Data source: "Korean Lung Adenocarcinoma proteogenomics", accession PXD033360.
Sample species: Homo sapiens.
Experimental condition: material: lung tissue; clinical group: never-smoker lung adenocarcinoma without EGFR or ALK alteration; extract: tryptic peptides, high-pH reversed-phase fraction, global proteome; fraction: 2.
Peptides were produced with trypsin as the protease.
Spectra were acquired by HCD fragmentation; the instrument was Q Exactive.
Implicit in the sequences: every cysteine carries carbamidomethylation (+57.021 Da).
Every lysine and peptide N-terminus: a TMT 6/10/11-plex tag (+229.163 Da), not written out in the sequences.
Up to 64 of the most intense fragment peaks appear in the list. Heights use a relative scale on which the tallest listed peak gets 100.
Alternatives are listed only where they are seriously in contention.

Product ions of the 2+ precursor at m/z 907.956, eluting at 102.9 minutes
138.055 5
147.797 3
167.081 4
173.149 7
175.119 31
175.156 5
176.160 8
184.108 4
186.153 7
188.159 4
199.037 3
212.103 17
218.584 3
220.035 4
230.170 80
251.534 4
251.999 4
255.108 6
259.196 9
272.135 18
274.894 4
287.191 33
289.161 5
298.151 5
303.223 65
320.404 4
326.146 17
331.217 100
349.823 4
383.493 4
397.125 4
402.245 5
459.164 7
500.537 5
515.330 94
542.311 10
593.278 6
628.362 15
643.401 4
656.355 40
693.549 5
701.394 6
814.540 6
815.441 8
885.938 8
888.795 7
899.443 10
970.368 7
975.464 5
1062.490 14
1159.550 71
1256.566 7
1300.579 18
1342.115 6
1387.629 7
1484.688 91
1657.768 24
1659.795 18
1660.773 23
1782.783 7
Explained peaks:
175.119  y1+
184.108  int. PN-CO
212.103  int. PN
230.170  whole tag
272.135  y2-NH3+
289.161  y2+
303.223  a1+
326.146  int. PNN
331.217  b1+
402.245  y3+
459.164  int. NPSC
515.330  y4+
542.311  b3+
628.362  a4+
656.355  b4+
701.394  y6+
815.441  y7+
899.443  precursor-NH3++
975.464  y8+
1062.490  y9+
1159.550  y10+
1256.566  y11-NH3+
1300.579  b10+
1387.629  y12+
1484.688  y13+
Match: TPNNPSCNADLINR
Estimated probability: 0.99
PTMs: only the fixed ones; Molecular formula: C71[13C]4H124N23[15N]O26S; Calculated monoisotopic mass: 1813.8944 Da; Backbone bonds with an ion: 12 of 13; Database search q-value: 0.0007; Source protein: Voltage-dependent calcium channel subunit alpha-2/delta-1 (CACNA2D1, P54289); Species: Homo sapiens; Observed mass: 1813.897 Da; Residues the ladder does not order: A9-D10